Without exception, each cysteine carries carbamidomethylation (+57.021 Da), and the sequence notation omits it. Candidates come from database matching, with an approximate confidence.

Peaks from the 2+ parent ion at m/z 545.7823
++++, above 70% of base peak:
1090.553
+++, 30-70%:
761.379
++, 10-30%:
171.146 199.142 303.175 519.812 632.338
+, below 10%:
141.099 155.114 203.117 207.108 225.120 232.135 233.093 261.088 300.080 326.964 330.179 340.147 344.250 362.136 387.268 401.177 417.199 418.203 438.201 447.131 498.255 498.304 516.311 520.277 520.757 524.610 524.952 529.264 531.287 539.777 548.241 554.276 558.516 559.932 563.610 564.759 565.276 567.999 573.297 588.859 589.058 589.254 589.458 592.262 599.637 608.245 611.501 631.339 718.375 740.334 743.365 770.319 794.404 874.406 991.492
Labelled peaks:
  1090.553 precursor
  761.379 y7
  632.338 y6
  171.146 a2
  199.142 b2
  303.175 y3
  531.287 y5
  991.492 y9
  418.203 y4
  743.365 y7-H2O
  874.406 y8-H2O
  362.136 internal MET
  330.179 b3
  401.177 y4-NH3
  438.201 y8-NH3^2
Candidates, best first:
1. VVMETLDAGR - very high
Calculated mass: 1089.5488 Da
Observed mass: 1089.550 Da
Order not fixed by the main ion series: A8-R10

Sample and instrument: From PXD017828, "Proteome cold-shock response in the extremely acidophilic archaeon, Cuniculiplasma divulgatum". Species sampled: Cuniculiplasma divulgatum. Sample conditions: strain: S5 (JCM 30642T); material: cells; medium: modified DSMZ medium 88. The protease here was trypsin.